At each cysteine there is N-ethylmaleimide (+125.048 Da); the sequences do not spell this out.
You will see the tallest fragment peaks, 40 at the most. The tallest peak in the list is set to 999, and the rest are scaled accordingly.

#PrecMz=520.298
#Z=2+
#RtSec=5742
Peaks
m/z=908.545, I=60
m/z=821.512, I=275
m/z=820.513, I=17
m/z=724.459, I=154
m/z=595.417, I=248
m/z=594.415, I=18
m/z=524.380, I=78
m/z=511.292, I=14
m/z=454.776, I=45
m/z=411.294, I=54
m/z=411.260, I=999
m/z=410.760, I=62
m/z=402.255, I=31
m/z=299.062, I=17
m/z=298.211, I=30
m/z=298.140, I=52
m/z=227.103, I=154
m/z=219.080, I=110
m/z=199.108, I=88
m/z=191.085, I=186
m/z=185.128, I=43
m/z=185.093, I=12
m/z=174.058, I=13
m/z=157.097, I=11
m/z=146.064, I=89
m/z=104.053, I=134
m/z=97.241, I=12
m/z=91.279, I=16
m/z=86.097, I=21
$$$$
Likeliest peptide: MSPEAILLR[Label:13C(6)15N(4)], high, 99%
Modifications: a heavy SILAC label on R9; Elemental formula: C39[13C]6H80N8[15N]4O13S; Theoretical neutral mass: 1038.5771 Da; Explained intensity: 92%; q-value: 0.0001; Residues whose order the peaks leave open: none
Fragment assignments:
mz,ion
411.260,y7 2+
821.512,y7
595.417,y5
191.085,a2
227.103,internal PE
724.459,y6
104.053,imm M
219.080,b2
199.108,internal PE-CO
524.380,y4
908.545,y8
411.294,y3
298.140,internal PEA
454.776,y8 2+
185.128,y1
402.255,y7-H2O 2+
298.211,y2
86.097,imm L/I
511.292,precursor-H2O 2+
185.093,internal SP
157.097,internal SP-CO

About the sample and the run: The sample comes from Drosophila melanogaster. Sample details: strain: S2R+; material: cells; silac mix: Hakai knockdown (heavy) vs lacZ control knockdown (light), forward. The digesting enzyme was trypsin. Acquisition: HCD on Q Exactive Plus.